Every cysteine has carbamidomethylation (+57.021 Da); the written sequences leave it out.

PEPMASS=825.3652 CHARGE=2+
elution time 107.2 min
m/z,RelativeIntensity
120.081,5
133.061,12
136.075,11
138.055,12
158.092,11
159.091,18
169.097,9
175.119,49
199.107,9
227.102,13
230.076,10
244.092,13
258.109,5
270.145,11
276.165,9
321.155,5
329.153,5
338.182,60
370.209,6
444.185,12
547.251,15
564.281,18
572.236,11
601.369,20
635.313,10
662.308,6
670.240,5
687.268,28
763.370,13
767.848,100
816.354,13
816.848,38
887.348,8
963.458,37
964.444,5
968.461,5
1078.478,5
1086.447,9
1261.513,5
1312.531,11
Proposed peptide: N[Deamidated]GRDQDAEQAPEYR
Conf.: very strong, 99%
Not ruled out: nothing close
Modified residues: deamidation on N1
Chemical formula: C66H100N22O28
Mass error: +4.9 ppm
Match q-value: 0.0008
Order not fixed by the main ion series: G2-R3, A7-E8, P11-E12
Labelled peaks: imm Y (136.075), y(1)-NH3 (158.092), AP internal (169.097), y(1) (175.119), PE-CO internal (199.107), PE internal (227.102), DQ internal (244.092), EQ internal (258.109), y(2)-NH3 (321.155), b(3) (329.153), y(2) (338.182), b(4) (444.185), y(4)-NH3 (547.251), y(4) (564.281), b(5) (572.236), y(5) (635.313), b(6)-NH3 (670.240), b(6) (687.268), y(6) (763.370), y(13)++ (767.848), parent-H2O++ (816.354), parent-NH3++ (816.848), b(8) (887.348), y(8) (963.458), y(9) (1078.478), b(10) (1086.447), b(12) (1312.531)

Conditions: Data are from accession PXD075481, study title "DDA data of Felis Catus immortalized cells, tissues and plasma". Species: Felis catus. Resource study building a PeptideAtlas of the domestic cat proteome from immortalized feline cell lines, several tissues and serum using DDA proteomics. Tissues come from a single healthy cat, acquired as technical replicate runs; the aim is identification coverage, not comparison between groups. Sample details: material: brain tissue; health: healthy. Protease for the digest: trypsin. Note that the data were acquired on Q Exactive HF with HCD fragmentation.